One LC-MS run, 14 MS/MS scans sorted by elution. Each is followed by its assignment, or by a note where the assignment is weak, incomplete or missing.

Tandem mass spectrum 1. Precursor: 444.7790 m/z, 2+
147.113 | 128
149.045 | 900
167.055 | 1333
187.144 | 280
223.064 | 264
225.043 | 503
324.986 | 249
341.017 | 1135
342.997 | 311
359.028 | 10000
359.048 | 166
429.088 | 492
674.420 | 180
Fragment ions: y1 +K 147.113, y5 674.420, a2 187.144
ID: TLK[GG]TALK, medium, 80%; else TLKTALK[GG], very low, 10%
The doubt is over which residue is modified.

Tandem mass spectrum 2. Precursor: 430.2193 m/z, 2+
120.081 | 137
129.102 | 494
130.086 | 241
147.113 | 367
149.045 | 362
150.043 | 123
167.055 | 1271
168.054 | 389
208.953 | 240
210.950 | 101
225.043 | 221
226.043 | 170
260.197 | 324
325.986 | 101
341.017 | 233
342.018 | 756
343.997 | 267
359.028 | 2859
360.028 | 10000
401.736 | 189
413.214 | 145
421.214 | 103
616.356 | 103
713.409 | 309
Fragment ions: y1 +K 147.113, y3 +HE 413.214, y1-H2O 129.102, y1-NH3 130.086, precursor-H2O 2+ 421.214, imm F 120.081
ID: EGFIHEK, fairly high, 90%

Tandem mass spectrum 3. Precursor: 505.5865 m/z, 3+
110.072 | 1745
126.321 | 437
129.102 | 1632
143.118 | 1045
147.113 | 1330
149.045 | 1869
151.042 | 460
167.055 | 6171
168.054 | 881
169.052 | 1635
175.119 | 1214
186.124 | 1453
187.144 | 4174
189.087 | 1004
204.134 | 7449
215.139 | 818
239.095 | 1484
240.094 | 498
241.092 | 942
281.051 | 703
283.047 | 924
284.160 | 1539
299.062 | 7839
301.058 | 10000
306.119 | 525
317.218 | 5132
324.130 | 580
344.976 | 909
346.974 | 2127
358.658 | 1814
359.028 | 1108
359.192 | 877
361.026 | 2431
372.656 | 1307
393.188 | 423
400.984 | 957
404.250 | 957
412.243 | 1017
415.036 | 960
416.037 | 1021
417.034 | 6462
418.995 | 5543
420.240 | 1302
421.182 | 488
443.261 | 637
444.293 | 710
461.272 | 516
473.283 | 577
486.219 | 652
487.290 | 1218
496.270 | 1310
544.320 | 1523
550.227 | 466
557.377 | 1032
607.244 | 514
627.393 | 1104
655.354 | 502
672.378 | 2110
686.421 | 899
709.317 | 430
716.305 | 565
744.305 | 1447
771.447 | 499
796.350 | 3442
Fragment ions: y1 +R 175.119, y4 +NAL 473.283, y5 +A 544.320, y6 +Q 672.378, y7 +V 771.447, b4 421.182, b5 +E 550.227, b6 +G 607.244, b7 +H 744.305, b7 2+ 372.656, b9 2+ +VQ 486.219, y6-NH3 655.354, a4 393.188, a7 716.305, imm H 110.072
ID: [Gln->pyro-Glu]-QTAHEGHVQANALR, fairly high, 90%

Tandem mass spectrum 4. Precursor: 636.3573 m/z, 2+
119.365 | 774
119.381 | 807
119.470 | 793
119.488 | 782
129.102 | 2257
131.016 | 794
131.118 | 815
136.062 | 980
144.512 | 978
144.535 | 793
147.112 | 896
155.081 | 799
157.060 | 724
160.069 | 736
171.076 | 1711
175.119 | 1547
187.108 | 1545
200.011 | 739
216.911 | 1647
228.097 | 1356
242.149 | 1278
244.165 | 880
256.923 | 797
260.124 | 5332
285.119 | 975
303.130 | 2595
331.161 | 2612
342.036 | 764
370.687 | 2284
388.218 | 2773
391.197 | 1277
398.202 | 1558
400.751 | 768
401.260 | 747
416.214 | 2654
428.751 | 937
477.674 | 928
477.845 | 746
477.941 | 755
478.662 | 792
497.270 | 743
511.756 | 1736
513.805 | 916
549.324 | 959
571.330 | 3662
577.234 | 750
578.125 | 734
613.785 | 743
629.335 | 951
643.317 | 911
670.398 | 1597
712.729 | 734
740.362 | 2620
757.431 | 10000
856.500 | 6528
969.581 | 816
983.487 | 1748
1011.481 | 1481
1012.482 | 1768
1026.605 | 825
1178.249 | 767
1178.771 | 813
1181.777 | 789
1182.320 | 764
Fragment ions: y1 +K 147.112, y2 +P 244.165, y5 +GNR 571.330, y6 +V 670.398, y7 +S 757.431, y8 +V 856.500, y8 2+ 428.751, y9 +L 969.581, y10 +G 1026.605, y10 2+ 513.805, y11 2+ +A 549.324, b4 303.130, b5 +L 416.214, y1-H2O 129.102, b2-H2O 157.060, b3-H2O 228.097, b4-H2O 285.119, b5-H2O 398.202, b6-H2O 497.270, a5 388.218, internal-VS 187.108, internal-AGL 242.149
ID: SSAGLVSVGNRPK, high, 99%

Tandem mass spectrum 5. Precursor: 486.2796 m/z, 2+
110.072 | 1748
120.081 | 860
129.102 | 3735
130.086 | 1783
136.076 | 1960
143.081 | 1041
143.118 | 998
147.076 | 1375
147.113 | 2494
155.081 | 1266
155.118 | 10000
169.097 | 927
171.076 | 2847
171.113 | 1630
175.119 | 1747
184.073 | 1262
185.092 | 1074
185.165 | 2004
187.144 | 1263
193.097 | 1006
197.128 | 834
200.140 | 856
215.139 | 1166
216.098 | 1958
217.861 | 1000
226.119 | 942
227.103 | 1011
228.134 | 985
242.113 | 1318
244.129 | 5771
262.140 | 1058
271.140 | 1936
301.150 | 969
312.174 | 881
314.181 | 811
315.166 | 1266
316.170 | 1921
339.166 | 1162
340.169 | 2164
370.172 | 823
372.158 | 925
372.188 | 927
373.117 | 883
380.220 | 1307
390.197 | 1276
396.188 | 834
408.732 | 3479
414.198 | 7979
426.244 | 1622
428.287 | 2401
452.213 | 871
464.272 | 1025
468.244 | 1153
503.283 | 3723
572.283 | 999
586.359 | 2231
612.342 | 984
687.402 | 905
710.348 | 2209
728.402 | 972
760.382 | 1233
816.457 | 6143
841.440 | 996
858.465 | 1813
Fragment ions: y1 +K 147.113, y4 +PAL 428.287, y6 +SA 586.359, y7 +T 687.402, y9 +GN 858.465, b2 +LG 171.113, y1-H2O 129.102, y1-NH3 130.086, y9-NH3 841.440, a2 143.118
ID: LGNTSAPALK, fairly high, 90%

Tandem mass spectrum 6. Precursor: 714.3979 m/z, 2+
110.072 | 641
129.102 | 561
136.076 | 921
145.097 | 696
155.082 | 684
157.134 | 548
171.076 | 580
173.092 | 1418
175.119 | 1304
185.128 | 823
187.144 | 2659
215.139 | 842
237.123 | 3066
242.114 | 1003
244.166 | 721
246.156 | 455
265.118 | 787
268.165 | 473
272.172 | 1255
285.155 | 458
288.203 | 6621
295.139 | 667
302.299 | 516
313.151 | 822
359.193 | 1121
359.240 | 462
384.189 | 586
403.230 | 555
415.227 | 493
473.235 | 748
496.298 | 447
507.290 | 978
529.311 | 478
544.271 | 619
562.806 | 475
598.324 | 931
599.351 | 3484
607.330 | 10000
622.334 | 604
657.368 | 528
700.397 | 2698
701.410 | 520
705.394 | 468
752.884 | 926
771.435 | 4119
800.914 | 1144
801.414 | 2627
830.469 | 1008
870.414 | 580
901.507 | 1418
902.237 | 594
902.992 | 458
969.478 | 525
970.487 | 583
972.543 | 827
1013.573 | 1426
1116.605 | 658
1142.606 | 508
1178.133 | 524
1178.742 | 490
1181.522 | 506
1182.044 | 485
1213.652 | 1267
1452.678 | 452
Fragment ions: y2 +PK 244.166, y7 830.469, y8 +A 901.507, y9 +A 972.543, y11 +GS 1116.605, y12 +P 1213.652, y12 2+ 607.330, b2 +TL 215.139, b7 598.324, y1-H2O 129.102, a2 187.144, precursor-H2O 2+ 705.394, internal-PGS 242.114, internal-LPG 268.165, internal-PGSA 313.151, internal-PGSAA 384.189
ID: TLPGSAAETSIRPK, fairly high, 90%

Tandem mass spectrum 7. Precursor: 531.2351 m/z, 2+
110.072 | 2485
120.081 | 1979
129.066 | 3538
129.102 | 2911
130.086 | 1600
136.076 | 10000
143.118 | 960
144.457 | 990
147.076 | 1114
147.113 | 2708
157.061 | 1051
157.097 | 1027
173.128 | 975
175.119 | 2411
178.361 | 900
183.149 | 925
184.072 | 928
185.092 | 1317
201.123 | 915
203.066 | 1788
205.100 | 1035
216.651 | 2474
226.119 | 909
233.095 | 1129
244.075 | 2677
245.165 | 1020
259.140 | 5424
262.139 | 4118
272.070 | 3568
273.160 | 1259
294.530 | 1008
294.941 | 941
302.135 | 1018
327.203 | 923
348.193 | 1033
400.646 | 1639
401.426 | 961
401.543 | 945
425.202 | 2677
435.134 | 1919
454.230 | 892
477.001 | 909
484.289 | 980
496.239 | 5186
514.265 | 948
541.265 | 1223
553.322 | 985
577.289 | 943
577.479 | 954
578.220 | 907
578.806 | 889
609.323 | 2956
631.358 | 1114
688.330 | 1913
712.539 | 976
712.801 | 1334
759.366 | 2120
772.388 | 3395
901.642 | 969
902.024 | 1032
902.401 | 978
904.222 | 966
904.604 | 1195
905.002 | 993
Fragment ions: y1 +K 147.113, y2 +D 262.139, y3 +Y 425.202, y4 +A 496.239, y5 +L 609.323, y6 +Y 772.388, y1-H2O 129.102, y1-NH3 130.086, b2-H2O 272.070, b3-H2O 435.134, internal-YLA 348.193, imm Y 136.076
ID: EC[Carbamidomethyl]YLAYDK, high, 99%

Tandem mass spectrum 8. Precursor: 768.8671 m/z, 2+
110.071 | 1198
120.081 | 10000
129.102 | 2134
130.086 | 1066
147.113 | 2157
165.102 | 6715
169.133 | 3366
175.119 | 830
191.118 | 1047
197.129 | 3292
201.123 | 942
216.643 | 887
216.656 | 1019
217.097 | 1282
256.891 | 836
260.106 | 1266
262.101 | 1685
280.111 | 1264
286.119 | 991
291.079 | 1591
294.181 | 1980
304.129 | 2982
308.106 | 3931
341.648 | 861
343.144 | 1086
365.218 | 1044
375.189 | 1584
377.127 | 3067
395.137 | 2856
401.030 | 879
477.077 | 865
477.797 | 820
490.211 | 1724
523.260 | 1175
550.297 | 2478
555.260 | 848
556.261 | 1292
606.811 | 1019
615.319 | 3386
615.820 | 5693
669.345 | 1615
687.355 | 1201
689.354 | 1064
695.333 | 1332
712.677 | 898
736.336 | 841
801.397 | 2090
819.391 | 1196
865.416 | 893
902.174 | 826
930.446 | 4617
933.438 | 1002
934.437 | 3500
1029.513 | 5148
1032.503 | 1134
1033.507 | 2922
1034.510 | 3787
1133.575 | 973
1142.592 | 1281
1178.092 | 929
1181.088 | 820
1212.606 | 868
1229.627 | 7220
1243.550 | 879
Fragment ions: y1 +K 147.113, y2 +F 294.181, y3 +A 365.218, y5 +GQ 550.297, y6 +H 687.355, y7 +N 801.397, y8 +E 930.446, y9 +V 1029.513, y10 +I 1142.592, y11 +S 1229.627, y11 2+ 615.319, y12 2+ +C[Carbamidomethyl] 695.333, b2 +FC[Carbamidomethyl] 308.106, b3 +S 395.137, b6 +IVE 736.336, b11 1243.550, y1-H2O 129.102, y1-NH3 130.086, y11-NH3 1212.606, y11-NH3 2+ 606.811, b3-H2O 377.127, b4-H2O 490.211, a2 280.111, internal-SI 201.123, imm H 110.071, imm F 120.081
ID: FC[Carbamidomethyl]SIVENHGQAFK, high, 99%

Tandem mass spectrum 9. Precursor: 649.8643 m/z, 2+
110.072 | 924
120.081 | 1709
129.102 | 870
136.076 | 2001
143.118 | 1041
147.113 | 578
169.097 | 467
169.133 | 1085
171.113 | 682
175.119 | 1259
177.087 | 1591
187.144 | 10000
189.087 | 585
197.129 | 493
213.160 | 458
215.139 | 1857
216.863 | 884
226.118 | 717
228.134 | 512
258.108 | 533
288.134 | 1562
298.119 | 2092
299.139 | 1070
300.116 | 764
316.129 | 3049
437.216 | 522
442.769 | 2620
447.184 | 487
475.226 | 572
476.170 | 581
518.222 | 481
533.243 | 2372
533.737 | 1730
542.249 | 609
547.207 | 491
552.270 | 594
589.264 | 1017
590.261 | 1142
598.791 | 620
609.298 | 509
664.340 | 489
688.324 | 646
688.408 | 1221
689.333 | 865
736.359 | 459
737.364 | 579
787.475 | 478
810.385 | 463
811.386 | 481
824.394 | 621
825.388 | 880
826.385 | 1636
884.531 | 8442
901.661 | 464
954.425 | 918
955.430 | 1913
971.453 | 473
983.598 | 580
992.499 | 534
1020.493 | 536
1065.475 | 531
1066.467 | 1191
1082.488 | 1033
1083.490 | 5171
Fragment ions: y1 +R 175.119, y5 688.408, y6 +V 787.475, y7 +P 884.531, y7 2+ 442.769, y8 +V 983.598, b2 +EW 316.129, b2-H2O 298.119, a2 288.134
ID: EWVPVTK[GG]LGR, high, 99%

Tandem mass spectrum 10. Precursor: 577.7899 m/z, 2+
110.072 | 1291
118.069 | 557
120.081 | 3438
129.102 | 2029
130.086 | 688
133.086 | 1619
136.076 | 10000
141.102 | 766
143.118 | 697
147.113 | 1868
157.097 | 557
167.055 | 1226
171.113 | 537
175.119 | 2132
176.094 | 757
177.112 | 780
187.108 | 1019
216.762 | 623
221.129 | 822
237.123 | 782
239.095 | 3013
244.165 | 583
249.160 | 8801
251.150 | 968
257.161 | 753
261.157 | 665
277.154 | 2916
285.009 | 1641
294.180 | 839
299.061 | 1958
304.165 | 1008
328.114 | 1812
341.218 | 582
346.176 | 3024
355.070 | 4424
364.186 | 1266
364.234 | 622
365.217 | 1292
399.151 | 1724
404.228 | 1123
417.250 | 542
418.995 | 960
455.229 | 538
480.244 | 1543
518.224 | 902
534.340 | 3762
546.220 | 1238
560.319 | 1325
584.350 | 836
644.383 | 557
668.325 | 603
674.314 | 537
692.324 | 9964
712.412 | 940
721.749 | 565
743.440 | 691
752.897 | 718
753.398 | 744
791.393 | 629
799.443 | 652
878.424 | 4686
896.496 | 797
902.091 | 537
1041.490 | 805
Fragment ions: y1 +K 147.113, y2 +F 294.180, y3 +A 365.217, y4 +D 480.244, y6 +PD 692.324, y7 +V 791.393, y8 +S 878.424, y9 +Y 1041.490, b2 +LY 277.154, b3 +S 364.186, y1-H2O 129.102, y1-NH3 130.086, y6-H2O 674.314, b3-H2O 346.176, a2 249.160, internal-SV 187.108, internal-PDD 328.114, internal-PDDA 399.151, internal-PDDAF 546.220, imm F 120.081, imm Y 136.076
ID: LYSVPDDAFK, high, 99%

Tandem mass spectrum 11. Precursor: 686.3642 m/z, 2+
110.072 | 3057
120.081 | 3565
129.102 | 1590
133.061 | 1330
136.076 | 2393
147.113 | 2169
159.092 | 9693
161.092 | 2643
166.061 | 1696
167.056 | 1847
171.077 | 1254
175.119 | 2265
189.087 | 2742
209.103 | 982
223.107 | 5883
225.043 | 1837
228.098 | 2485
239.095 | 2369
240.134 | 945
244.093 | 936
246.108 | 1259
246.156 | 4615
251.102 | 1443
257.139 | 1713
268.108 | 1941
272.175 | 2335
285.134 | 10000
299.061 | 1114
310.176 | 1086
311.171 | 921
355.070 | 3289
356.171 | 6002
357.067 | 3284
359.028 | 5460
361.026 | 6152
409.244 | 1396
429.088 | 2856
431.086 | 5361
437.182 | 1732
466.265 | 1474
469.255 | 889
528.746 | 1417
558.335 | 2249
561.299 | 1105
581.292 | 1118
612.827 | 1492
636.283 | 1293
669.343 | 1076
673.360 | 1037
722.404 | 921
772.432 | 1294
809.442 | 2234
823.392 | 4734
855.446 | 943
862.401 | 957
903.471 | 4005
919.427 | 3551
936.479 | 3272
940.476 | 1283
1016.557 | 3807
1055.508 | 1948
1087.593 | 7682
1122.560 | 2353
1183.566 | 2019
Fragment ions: y1 +R 175.119, y5 558.335, y6 +D 673.360, y7 +V 772.432, y8 +M 903.471, y9 +I 1016.557, y10 +A 1087.593, y11 2+ +H 612.827, b2 +FH 285.134, b3 +A 356.171, b4 +I 469.255, a2 257.139, imm H 110.072, imm F 120.081
ID: FHAIMVDNGVLR, high, 99%
Probable co-eluting peptide: TSGADMSALEYVK (2+), giving y1 147.113, b2 189.087, b3 246.108, y3 409.244, y6 722.404, y7 809.442, y8 940.476, y9 1055.508, y11 1183.566

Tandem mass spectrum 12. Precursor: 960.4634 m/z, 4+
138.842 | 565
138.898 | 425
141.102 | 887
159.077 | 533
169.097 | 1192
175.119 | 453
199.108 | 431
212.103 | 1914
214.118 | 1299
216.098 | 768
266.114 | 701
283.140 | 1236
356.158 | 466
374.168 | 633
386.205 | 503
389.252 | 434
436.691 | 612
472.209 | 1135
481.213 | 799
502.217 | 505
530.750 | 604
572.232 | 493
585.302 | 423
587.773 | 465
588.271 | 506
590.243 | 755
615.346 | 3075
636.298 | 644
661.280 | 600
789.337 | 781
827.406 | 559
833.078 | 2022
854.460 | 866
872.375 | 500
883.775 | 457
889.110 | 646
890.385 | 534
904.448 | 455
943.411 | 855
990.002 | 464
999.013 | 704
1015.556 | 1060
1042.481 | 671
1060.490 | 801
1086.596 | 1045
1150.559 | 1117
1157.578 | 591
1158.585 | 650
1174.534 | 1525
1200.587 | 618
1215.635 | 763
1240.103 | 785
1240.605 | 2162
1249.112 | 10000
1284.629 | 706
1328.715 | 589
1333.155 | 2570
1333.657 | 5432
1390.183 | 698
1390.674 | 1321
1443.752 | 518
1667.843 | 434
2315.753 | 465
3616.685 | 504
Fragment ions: y1 +R 175.119, y3 +LT 389.252, y5 +PE 615.346, y8 +GTK[GG] 1015.556, y9 +A 1086.596, y10 +E 1215.635, y11 +I 1328.715, y12 +D 1443.752, y14 +SH 1667.843, y21 2+ 1200.587, y22 2+ +P 1249.112, y22 3+ 833.078, y23 2+ +A 1284.629, y24 2+ +P 1333.155, y24 3+ 889.110, y25 2+ +N 1390.183, b2 +AS 159.077, b4 +SQ 374.168, b6 +SE 590.243, b7 +A 661.280, b8 +Q 789.337, b9 +T 890.385, b11 +AV 1060.490, b12 +N 1174.534, y17-NH3 2+ 990.002, y22-H2O 2+ 1240.103, y22-NH3 2+ 1240.605, b4-H2O 356.158, b6-H2O 572.232, b9-H2O 872.375, b10-H2O 943.411, b11-H2O 1042.481, internal-PA-CO 141.102, internal-PA 169.097, internal-PT 199.108, internal-NP 212.103, internal-VN 214.118, internal-SQ 216.098, internal-NPA 283.140, internal-TAVN 386.205, internal-PTSTD 502.217, y24 2+ isotope 1333.657, y25 2+ isotope 1390.674
ID: ASSQSEAQTAVNPAPTSTDQSLSHDIEAGTK[GG]PELTR, high, 99%

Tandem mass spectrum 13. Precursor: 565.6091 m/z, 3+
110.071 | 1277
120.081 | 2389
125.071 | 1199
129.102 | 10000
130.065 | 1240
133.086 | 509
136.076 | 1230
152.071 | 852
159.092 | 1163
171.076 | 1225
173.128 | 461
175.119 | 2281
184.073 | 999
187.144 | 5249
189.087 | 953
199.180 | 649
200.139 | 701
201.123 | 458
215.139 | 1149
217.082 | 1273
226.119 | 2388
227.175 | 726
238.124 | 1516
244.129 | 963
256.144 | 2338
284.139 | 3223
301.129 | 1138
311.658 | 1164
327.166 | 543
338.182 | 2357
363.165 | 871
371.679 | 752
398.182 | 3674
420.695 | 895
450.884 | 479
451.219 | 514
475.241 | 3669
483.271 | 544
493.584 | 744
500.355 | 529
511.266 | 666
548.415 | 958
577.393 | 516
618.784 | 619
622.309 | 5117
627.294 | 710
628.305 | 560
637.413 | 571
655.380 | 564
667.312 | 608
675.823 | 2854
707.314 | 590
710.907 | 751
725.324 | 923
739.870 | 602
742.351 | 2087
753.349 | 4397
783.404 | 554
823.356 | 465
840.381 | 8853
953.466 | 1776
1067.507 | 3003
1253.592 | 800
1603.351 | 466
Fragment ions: y1 +R 175.119, y2 +Y 338.182, y3 +H 475.241, y3 2+ 238.124, y4 +F 622.309, y4 2+ 311.658, y5 +M 753.349, y6 +S 840.381, y6 2+ 420.695, y7 +I 953.466, y8 +N 1067.507, y9 +W 1253.592, y9 2+ 627.294, y10 2+ +P 675.823, y10 3+ 450.884, y11 2+ +K 739.870, y11 3+ 493.584, b2 +TD 217.082, b5 +KPW 628.305, b6 +N 742.351, b6 2+ 371.679, y6-NH3 823.356, y9-NH3 2+ 618.784, y10-NH3 2+ 667.312, b3-H2O 327.166, b6-NH3 725.324, b6-NH3 2+ 363.165, a2 189.087, internal-IS-CO 173.128, internal-IS 201.123, internal-DK 244.129, internal-PW-CO 256.144, internal-PW 284.139, internal-WN 301.129, internal-PWN 398.182, internal-PWNI 511.266, imm H 110.071, imm F 120.081, imm Y 136.076, imm W 159.092, y10 3+ isotope 451.219
ID: TDKPWNISMFHYR, high, 99%

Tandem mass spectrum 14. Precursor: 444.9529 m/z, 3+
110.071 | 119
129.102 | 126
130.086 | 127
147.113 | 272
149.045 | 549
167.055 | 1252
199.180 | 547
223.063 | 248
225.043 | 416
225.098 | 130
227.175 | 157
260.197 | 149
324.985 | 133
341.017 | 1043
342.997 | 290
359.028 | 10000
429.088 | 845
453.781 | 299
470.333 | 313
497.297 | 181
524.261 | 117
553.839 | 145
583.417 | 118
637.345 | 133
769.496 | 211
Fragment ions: y1 +K 147.113, y2 +I 260.197, y4 +PL 470.333, y5 +L 583.417, y6 +W 769.496, y7 2+ +H 453.781, y8 2+ +S 497.297, y9 2+ +L 553.839, b2 +LL 227.175, y1-H2O 129.102, y1-NH3 130.086, a2 199.180, imm H 110.071
ID: LLLSHWLPLIK, fairly high, 90%

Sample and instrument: The sample analysed here came from Phaffia rhodozyma. Experimental condition: strain: CBS 6938; material: cells; time: 12 h culture; extract: K-ε-GG ubiquitin remnant peptide enrichment. Proteolysis: trypsin. Recorded with HCD fragmentation (instrument: Q Exactive HF-X).